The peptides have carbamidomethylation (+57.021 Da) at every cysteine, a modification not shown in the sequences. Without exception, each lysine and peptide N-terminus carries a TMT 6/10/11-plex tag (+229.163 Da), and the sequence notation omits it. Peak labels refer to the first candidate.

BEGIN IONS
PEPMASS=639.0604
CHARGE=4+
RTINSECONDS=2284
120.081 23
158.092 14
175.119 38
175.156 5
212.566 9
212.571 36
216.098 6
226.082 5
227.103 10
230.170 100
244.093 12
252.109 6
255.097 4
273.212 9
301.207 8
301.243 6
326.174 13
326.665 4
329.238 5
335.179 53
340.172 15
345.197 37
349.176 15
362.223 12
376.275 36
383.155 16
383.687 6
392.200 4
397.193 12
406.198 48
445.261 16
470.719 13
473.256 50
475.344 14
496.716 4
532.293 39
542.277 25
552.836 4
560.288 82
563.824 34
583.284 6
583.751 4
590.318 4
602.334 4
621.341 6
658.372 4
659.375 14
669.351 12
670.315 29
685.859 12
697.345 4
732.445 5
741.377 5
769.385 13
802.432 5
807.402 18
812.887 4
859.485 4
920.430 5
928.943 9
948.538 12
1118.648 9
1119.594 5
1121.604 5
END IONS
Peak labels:
230.170 intact tag
560.288 b(3)
473.256 b(2)
406.198 b(5)++
532.293 a(3)
175.119 y(1)
345.197 b(1)
563.824 y(8)++
670.315 y(6)
542.277 b(3)-H2O
120.081 imm F
807.402 y(12)++
445.261 a(2)
349.176 b(4)++
340.172 b(4)-H2O++
158.092 y(1)-NH3
470.719 b(6)++
769.385 y(7)
397.193 b(5)-H2O++
685.859 y(10)++
244.093 int NE
669.351 a(4)
928.943 y(14)++
216.098 int QS
583.284 y(5)
252.109 int HN
621.341 y(9)++
226.082 int NE-H2O
920.430 y(14)-NH3++
741.377 y(11)-H2O++
583.751 b(8)-NH3++
602.334 int EDK
697.345 b(4)
Proposed sequence: DQSHNENEEDKVSSSSFR (high)
Monoisotopic mass: 2552.2145 Da; Mass error: -0.8 ppm; Backbone bonds with an ion: 13 of 17; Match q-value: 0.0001; Organism: Mus musculus

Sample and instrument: The sample was obtained from Mus musculus. Liver lysed in urea/CHAPS buffer, desalted, TMT-10-plex labelled; nano-UPLC (C18, 150 min gradient) on Q Exactive HF; search against mouse UniProt in ProteomeDiscoverer 2.2. Recorded for this sample: material: liver. The protease used was trypsin. Data were collected on Q Exactive HF.